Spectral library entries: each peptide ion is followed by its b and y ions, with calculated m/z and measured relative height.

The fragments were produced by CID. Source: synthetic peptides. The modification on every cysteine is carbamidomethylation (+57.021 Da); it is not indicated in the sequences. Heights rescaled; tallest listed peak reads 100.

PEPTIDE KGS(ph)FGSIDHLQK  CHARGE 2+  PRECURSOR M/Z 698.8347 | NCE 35
<pre>
275.1714: 4 = y2
353.1221: 4 = b3
379.1677: 2 = b7^2
388.2554: 7 = y3
420.7323: 2 = y7^2
449.2431: 2 = y8^2
500.1905: 2 = b4
505.2106: 2 = b9^2
522.7773: 1 = y9^2
525.3143: 51 = y4
557.2119: 15 = b5
561.7526: 4 = b10^2
606.2764: 7 = y10^2
625.7819: 32 = b11^2
634.7872: 19 = y11^2
640.3413: 100 = y5
644.2440: 4 = b6
753.4254: 5 = y6
757.3280: 5 = b7
840.4574: 6 = y7
872.3550: 34 = b8
897.4789: 9 = y8
1009.4139: 5 = b9
1044.5472: 12 = y9
1122.4979: 7 = b10
1211.5457: 3 = y10
1250.5565: 4 = b11
1268.5671: 2 = y11
</pre>

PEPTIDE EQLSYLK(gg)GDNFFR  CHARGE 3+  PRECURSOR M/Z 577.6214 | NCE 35
<pre>
175.1190: 3 = y1
258.1085: 3 = b2
292.1530: 4 = y4^2
322.1874: 12 = y2
349.6665: 2 = y5^2
371.1925: 2 = b3
378.1772: 12 = y6^2
458.2245: 3 = b4
469.2558: 16 = y3
488.7585: 6 = b7^2
499.2462: 87 = y7^2
517.2693: 2 = b8^2
555.7881: 56 = y8^2
583.2987: 13 = y4
621.2878: 2 = b5
631.8042: 2 = b10^2
637.3198: 45 = y9^2
680.8359: 100 = y10^2
698.3256: 19 = y5
705.3384: 1 = b11^2
734.3719: 8 = b6
737.3779: 84 = y11^2
755.3471: 75 = y6
778.8726: 3 = b12^2
801.4072: 2 = y12^2
</pre>

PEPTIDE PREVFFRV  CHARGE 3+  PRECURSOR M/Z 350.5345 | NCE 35
<pre>
192.1055: 8 = b3^2
211.1315: 5 = y3^2
241.6397: 26 = b4^2
254.1611: 6 = b2
274.1874: 9 = y2
284.6657: 35 = y4^2
315.1739: 16 = b5^2
334.2000: 1 = y5^2
383.2037: 21 = b3
388.7081: 1 = b6^2
421.2558: 100 = y3
466.7587: 5 = b7^2
476.7718: 8 = y7^2
482.2722: 55 = b4
568.3242: 43 = y4
629.3406: 4 = b5
</pre>

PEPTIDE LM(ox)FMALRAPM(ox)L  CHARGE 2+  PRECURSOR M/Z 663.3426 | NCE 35
<pre>
261.1267: 15 = b2
279.1373: 5 = y2
358.7098: 1 = y6^2
376.1901: 59 = y3
408.1952: 15 = b3
447.2272: 39 = y4
475.7512: 4 = b8^2
524.2775: 9 = b9^2
533.2828: 9 = y9^2
539.2357: 17 = b4
597.7952: 81 = b10^2
603.3283: 58 = y5
606.8005: 27 = y10^2
610.2728: 22 = b5
716.4124: 38 = y6
723.3568: 26 = b6
787.4495: 40 = y7
879.4579: 48 = b7
918.4899: 23 = y8
950.4951: 100 = b8
1047.5479: 4 = b9
1065.5583: 79 = y9
1194.5833: 6 = b10
1212.5938: 1 = y10
</pre>

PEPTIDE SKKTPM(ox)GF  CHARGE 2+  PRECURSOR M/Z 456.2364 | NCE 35
<pre>
166.0863: 6 = y1
216.1343: 29 = b2
223.1077: 13 = y2
344.2292: 23 = b3
345.1862: 6 = b6^2
370.1431: 6 = y3
373.6969: 16 = b7^2
412.7204: 16 = y7^2
445.2769: 32 = b4
467.1959: 29 = y4
542.3297: 6 = b5
568.2436: 16 = y5
689.3651: 10 = b6
696.3385: 100 = y6
</pre>

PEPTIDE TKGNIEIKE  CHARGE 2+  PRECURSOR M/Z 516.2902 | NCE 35
<pre>
148.0604: 2 = y1
201.1108: 1 = b4^2
230.1499: 21 = b2
276.1554: 26 = y2
287.1714: 2 = b3
389.2395: 36 = y3
401.2143: 7 = b4
401.7189: 2 = y7^2
442.7636: 10 = b8^2
465.7664: 18 = y8^2
631.3661: 5 = y5
643.3409: 37 = b6
745.4091: 5 = y6
756.4250: 63 = b7
802.4305: 100 = y7
884.5200: 20 = b8
</pre>

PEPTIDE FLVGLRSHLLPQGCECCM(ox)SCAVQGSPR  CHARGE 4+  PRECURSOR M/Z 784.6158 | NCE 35
<pre>
261.1598: 1 = b2
272.1717: 10 = y2
322.1797: 3 = y6^2
341.8748: 1 = b9^3
357.6983: 1 = y7^2
359.2037: 10 = y3
360.2282: 4 = b3
379.5695: 1 = b10^3
411.9204: 1 = b11^3
416.2252: 39 = y4
417.2496: 11 = b4
437.7136: 5 = y8^2
455.7665: 2 = b8^2
473.6137: 2 = b13^3
481.2296: 3 = y9^2
512.3085: 17 = b9^2
526.9573: 13 = b14^3
530.3337: 3 = b5
544.2838: 59 = y5
554.7473: 7 = y10^2
568.8506: 52 = b10^2
569.9715: 15 = b15^3
617.3770: 2 = b11^2
623.3151: 2 = b16^3
634.7626: 9 = y11^2
643.3522: 31 = y6
676.6586: 4 = b17^3
681.4062: 13 = b12^2
686.4348: 5 = b6
709.9170: 7 = b13^2
714.3893: 31 = y7
725.6704: 8 = b18^3
754.6811: 31 = b19^3
773.4669: 13 = b7
808.0246: 9 = b20^3
817.3428: 2 = y21^3
831.7037: 55 = b21^3
854.4536: 14 = b15^2
859.3146: 7 = y14^2
864.7264: 100 = b22^3
869.3765: 5 = y22^3
874.4200: 13 = y8
887.8253: 3 = y15^2
907.0712: 4 = y23^3
907.4127: 71 = b23^3
910.5258: 3 = b8
934.4689: 18 = b16^2
951.8546: 4 = y16^2
955.4305: 74 = b25^3
959.1011: 6 = y25^3
961.4520: 19 = y9
987.7814: 7 = b26^3
996.7958: 5 = y26^3
1000.3810: 13 = y17^2
1014.4843: 16 = b17^2
1023.6098: 2 = b9
1056.9231: 5 = y18^2
1088.0020: 18 = b18^2
1108.4874: 4 = y10
1131.5179: 12 = b19^2
1136.6938: 11 = b10
1181.9945: 1 = y20^2
1211.5333: 8 = b20^2
1225.5105: 1 = y21^2
1247.0519: 30 = b21^2
1268.5181: 2 = y11
1296.5861: 18 = b22^2
</pre>

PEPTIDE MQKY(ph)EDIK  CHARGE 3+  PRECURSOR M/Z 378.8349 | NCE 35
<pre>
147.1128: 3 = y1
260.1064: 44 = b2
316.1191: 2 = b4^2
438.1992: 100 = y6^2
502.2285: 6 = y7^2
504.2664: 3 = y4
</pre>